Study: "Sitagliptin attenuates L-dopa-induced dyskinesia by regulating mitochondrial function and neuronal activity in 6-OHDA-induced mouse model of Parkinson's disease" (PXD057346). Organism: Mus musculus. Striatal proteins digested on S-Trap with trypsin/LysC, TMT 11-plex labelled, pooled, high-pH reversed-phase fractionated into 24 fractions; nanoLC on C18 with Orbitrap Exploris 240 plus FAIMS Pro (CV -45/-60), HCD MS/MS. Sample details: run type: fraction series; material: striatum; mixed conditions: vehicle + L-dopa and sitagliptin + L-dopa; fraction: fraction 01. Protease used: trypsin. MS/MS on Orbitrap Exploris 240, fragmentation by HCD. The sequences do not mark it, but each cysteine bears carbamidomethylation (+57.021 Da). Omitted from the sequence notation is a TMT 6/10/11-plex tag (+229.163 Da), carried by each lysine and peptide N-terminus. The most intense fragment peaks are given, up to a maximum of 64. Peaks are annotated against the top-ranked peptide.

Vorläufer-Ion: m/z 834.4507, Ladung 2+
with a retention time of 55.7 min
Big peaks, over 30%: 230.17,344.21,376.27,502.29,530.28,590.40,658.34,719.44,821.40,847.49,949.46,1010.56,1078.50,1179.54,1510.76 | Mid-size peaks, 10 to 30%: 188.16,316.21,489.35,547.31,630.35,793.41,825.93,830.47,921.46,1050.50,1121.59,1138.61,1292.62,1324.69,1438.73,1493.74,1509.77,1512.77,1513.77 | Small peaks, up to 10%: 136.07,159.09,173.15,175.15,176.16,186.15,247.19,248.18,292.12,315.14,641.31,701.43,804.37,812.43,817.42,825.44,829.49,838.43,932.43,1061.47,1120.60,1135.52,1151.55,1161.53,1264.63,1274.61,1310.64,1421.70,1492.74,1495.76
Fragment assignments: y1 +K 376.27, y2 +I 489.35, y3 +T 590.40, y4 +E 719.44, y5 +Q 847.49, y6 +Y 1010.56, y7 +Q 1138.61, y8 +W 1324.69, b1 +N 344.21, b2 +W 530.28, b3 +Q 658.34, b4 +Y 821.40, b5 +Q 949.46, b6 +E 1078.50, b7 +T 1179.54, b8 +I 1292.62, y4-H2O 701.43, y5-H2O 829.49, y5-NH3 830.47, y7-H2O 1120.60, y7-NH3 1121.59, b3-NH3 641.31, b4-NH3 804.37, b5-NH3 932.43, b6-NH3 1061.47, b7-H2O 1161.53, b8-H2O 1274.61, a1 316.21, a2 502.29, a3 630.35, a4 793.41, a5 921.46, a6 1050.50, a7 1151.55, a8 1264.63, precursor-H2O++ 825.44, precursor-NH3++ 825.93, int. QY 292.12, int. WQ 315.14, Imm-Y 136.07, Imm-W 159.09, whole tag 230.17
Possible peptides:
#1 NWQYQETIK (prob. 0.99)
Chemical formula: C71[13C]8H120N16[15N]2O21
Theoretical neutral mass: 1666.9085 Da
Error: -12.9 ppm
Share of listed intensity explained: 81%
Cleavages seen: 8 of 8
Protein's organism: Mus musculus